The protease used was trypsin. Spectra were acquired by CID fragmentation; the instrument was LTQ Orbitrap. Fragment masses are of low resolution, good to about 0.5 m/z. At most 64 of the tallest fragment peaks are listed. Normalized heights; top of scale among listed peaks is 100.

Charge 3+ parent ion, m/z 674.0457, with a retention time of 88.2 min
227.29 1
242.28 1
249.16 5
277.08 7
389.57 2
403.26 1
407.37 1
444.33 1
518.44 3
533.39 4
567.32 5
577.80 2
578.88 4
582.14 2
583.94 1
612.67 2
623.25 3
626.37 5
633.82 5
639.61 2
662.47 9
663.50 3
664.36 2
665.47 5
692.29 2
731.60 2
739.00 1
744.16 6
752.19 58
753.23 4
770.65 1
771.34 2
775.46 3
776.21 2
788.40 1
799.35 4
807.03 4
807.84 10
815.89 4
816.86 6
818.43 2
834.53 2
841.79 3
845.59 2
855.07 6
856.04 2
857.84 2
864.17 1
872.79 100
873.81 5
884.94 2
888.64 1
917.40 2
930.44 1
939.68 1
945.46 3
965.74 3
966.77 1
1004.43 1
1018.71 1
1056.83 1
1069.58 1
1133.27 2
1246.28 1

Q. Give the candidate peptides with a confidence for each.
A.
1. YILQPEIFKILETQER, probability 99%

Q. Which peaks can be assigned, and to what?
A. y14^2+ 872.79 | y12^2+ 752.19 | y5 662.47 | b2 277.08 | a2 249.16 | y13-H2O^2+ 807.03 | y4 533.39 | b4 518.44 | y5 M+1 663.50 | y6 775.46